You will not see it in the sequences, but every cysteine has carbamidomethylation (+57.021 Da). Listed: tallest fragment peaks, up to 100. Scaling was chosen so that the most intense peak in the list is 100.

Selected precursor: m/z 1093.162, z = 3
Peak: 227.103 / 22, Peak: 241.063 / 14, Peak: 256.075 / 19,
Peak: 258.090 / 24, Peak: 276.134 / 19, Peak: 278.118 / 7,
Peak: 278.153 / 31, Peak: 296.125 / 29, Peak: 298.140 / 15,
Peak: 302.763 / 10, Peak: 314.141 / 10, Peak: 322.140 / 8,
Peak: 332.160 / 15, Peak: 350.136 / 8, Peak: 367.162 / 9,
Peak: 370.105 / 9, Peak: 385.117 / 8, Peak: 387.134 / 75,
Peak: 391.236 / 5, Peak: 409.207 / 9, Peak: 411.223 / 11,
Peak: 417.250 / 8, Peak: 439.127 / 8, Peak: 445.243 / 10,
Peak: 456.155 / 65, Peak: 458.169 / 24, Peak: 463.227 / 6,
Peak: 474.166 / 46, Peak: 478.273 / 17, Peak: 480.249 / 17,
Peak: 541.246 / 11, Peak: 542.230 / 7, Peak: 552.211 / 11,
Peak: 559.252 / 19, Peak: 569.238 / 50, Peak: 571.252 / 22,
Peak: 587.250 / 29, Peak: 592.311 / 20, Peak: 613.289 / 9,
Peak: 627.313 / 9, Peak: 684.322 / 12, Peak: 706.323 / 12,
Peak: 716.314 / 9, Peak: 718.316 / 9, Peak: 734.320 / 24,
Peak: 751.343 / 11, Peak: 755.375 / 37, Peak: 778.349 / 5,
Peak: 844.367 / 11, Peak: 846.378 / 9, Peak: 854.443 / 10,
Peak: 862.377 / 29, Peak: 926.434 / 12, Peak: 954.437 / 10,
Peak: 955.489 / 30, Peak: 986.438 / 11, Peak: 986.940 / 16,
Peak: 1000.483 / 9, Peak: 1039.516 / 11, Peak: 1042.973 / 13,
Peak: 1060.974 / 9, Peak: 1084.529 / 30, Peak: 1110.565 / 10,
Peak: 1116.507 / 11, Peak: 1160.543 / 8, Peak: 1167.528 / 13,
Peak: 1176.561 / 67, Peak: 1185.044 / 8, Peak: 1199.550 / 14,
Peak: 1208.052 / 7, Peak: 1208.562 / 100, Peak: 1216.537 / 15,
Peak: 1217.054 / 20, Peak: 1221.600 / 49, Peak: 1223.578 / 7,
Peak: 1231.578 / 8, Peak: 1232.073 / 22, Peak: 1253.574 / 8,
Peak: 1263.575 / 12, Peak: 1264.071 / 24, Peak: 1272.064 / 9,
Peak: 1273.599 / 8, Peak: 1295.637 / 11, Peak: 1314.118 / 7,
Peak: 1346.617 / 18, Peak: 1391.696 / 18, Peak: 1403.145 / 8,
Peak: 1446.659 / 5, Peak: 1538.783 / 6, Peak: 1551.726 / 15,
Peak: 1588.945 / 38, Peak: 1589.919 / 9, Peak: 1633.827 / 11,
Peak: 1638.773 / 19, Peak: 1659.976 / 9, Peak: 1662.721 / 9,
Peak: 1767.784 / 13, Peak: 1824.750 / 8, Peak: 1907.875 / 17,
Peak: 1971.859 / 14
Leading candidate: CPESLFQPSFLGM(ox)ESCGIHETVYNSIMK (firm)
Mods: oxidation on M13
Chemical formula: C142H217N35O46S4
Calculated mass: 3276.4600 Da
Cleavages seen: 22 of 27
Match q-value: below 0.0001
Residues the ladder does not order: C1-P2, P8-S9, G12-M13, G17-I18, M27-K28
Assignments: 278.153 -> y2; 391.236 -> y3; 478.273 -> y4; 592.311 -> y5; 755.375 -> y6; 854.443 -> y7; 955.489 -> y8; 1084.529 -> y9; 1221.600 -> y10; 1391.696 -> y12; 1551.726 -> y13; 1638.773 -> y14; 1767.784 -> y15; 1971.859 -> y17; 986.438 -> y17²⁺; 1042.973 -> y18²⁺; 1116.507 -> y19²⁺; 1208.562 -> y21²⁺; 258.090 -> b2; 387.134 -> b3; 474.166 -> b4; 587.250 -> b5; 734.320 -> b6; 862.377 -> b7; 954.437 -> y17-CH4SO²⁺; 1199.550 -> y21-H2O²⁺; 1263.575 -> y22-H2O²⁺; 1264.071 -> y22-NH3²⁺; 456.155 -> b4-H2O; 569.238 -> b5-H2O; 716.314 -> b6-H2O; 844.367 -> b7-H2O; 1346.617 -> b12-NH3; 559.252 -> a5; 706.323 -> a6; 227.103 -> internal-PE; 276.134 -> internal-FQ; 332.160 -> internal-PSF; 445.243 -> internal-PSFL; 986.940 -> y17²⁺ isotope

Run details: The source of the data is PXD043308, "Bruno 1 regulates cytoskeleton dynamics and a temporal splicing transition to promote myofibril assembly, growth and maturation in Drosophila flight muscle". The biological source of the sample is Drosophila melanogaster. Dissected flight muscle (30 flies per sample) processed with iST kit (trypsin); peptides separated on 25 cm C18 nanoLC column, 100 min gradient; Q Exactive HF, data-dependent top-10 acquisition, label-free. Sample conditions: material: flight muscle. The sample was digested using trypsin. Instrument: Q Exactive HF, HCD.